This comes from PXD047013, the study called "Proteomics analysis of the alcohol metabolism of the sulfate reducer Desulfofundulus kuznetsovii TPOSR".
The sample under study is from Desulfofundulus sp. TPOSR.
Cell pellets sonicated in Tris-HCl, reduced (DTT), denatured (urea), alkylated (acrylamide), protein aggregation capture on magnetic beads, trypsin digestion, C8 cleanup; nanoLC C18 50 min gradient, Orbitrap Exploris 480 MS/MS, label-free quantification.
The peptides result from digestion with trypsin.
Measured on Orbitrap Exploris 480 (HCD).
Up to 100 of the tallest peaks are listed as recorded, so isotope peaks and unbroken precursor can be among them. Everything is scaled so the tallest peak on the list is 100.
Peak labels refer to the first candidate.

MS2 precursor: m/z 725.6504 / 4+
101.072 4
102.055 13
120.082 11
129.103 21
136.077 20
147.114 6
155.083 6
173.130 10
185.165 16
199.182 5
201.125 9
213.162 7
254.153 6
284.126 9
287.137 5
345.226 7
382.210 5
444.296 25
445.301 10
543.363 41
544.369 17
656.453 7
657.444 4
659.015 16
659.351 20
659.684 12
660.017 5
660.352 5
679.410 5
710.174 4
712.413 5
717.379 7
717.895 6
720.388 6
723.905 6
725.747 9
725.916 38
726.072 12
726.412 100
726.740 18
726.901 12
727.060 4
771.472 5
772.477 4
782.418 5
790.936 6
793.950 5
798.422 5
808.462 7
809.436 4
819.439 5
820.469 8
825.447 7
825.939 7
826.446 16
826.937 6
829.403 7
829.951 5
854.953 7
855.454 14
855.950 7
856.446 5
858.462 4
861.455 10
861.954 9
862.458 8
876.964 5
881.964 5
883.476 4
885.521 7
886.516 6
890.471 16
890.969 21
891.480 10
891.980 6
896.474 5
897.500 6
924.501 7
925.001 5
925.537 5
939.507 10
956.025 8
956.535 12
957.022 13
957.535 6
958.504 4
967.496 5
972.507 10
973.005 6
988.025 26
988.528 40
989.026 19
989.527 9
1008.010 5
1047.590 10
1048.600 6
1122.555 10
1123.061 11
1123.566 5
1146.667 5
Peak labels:
y1 147.11
y7 820.47
y10 1047.59
y11 1146.67
y15(2+) 723.91
y18(2+) 861.46
y20(2+) 939.51
y21(2+) 988.03
y21(3+) 659.02
y29(3+) 896.47
b2 213.16
b10 925.54
y1-H2O 129.10
y21-CH4SO(2+) 956.03
b8-H2O 679.41
b9-H2O 808.46
a2 185.17
internal-VPG 254.15
internal-PGVAG 382.21
imm E 102.06
y21(3+) iso1 659.35
y21(3+) iso2 659.68
y21(3+) iso3 660.02
y18(2+) iso1 861.95
y18(2+) iso2 862.46
y21(2+) iso1 988.53
y21(2+) iso2 989.03
y21(2+) iso3 989.53
y10 iso1 1048.60
Best match: VIAGLAATEVPGVAGM[Oxidation]SGGVVGGIVEM[Oxidation]LGKK - 0.90
Precursor error: +5.7 ppm
Backbone bonds with an ion: 9 of 30
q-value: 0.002
Source protein: Uncharacterized conserved protein YloU, alkaline shock protein (Asp23) family (SAMN02745219_01777, A0A1M6GLP0)
Location: 35-65
Neutral mass: 2898.572 Da
Residues whose order the peaks leave open: V1-I2, A3-V10, G12-V13, A14-M16, S17-V20, G22-I24, V25-K30